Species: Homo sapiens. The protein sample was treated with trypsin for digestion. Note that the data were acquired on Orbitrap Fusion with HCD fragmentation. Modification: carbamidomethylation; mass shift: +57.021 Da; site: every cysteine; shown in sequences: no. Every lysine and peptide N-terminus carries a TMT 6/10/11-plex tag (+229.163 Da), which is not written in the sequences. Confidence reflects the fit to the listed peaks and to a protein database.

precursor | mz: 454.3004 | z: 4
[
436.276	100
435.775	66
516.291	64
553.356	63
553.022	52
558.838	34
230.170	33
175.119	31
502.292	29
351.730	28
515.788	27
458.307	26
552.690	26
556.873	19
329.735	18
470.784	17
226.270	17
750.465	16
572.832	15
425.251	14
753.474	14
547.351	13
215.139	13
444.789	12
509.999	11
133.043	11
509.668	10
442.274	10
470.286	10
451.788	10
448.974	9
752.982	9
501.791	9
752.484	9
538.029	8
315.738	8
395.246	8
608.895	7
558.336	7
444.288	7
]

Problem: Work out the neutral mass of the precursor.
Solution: Result 1813.172 Da; calc: (m/z − 1.00728) × 4.

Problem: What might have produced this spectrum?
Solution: KDSLLKPGLR [99%]

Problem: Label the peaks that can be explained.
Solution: whole tag 230.17, y1 175.12, b2(2+) 351.73, b6(3+) 458.31, y8(2+) 556.87, y4-NH3 425.25, b8(3+)+i 510.00, b8(3+) 509.67, y4 442.27, b4(2+) 451.79, b3(2+) 395.25